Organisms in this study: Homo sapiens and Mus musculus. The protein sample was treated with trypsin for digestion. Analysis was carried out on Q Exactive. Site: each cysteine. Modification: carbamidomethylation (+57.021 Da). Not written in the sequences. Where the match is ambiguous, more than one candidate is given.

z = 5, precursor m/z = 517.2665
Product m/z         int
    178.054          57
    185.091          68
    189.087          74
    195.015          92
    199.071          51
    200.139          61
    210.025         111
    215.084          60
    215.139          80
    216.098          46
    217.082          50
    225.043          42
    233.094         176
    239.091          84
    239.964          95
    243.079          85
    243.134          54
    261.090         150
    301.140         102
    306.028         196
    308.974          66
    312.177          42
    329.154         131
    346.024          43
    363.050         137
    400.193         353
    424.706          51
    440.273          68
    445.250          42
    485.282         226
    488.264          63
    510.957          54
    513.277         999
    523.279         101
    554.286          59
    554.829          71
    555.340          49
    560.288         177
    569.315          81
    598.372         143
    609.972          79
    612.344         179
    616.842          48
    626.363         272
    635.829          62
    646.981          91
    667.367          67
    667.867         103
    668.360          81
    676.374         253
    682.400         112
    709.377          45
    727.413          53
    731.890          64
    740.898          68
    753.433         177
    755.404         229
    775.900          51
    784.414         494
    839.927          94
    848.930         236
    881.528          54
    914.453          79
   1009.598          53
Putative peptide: RGDALIEMESEQDVQKALEKHR [firm, 99%]
PTMs: none; Bonds covered: 18 of 21; Neutral mass: 2581.296 Da; Residues the ladder does not order: R1-D3, H21-R22
Assignments:
ion	m/z
b5	513.277
y13++	784.414
b4	400.193
b6	626.363
y11++	676.374
y14++	848.930
b7	755.404
a5	485.282
y10++	612.344
y6	753.433
EM-CO internal	233.094
EM internal	261.090
b3	329.154
y5	682.400
y11-NH3++	667.867
y13+++	523.279
y14-H2O++	839.927
EM-H2O internal	243.079
y4	569.315
IE-CO internal	215.139
y15+++	609.972
y15++	914.453
ES-CO internal	189.087
y9++	554.829
y3	440.273
y12++	740.898
y11-H2O++	667.367
y12-H2O++	731.890
KA internal	200.139
IE internal	243.134
y7	881.528
a7	727.413
y8	1009.598
ES-H2O internal	199.071
y13-NH3++	775.900
ES internal	217.082
y2	312.177